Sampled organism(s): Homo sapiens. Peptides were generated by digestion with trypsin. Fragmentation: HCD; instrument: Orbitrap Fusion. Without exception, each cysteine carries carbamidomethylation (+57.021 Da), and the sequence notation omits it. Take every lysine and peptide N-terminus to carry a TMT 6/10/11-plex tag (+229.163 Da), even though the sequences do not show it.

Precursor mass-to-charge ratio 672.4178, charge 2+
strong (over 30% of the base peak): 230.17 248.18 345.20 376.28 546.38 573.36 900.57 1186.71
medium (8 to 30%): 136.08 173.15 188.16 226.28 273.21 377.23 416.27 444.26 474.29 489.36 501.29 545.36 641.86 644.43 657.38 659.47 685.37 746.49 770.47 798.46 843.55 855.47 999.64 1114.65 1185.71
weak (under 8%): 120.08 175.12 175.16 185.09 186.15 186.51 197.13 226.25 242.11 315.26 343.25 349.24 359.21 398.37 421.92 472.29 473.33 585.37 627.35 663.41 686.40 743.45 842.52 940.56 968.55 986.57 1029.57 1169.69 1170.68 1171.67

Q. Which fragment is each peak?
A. 376.28 -> y1, 489.36 -> y2, 546.38 -> y3, 659.47 -> y4, 843.55 -> y6, 900.57 -> y7, 999.64 -> y8, 345.20 -> b1, 444.26 -> b2, 501.29 -> b3, 685.37 -> b5, 798.46 -> b6, 855.47 -> b7, 968.55 -> b8, 416.27 -> a2, 657.38 -> a5, 940.56 -> a8, 663.41 -> parent-H2O++, 185.09 -> PS internal, 242.11 -> GPS internal, 230.17 -> intact tag

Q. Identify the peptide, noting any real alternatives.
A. DVGPSLGLK
ID confidence: very strong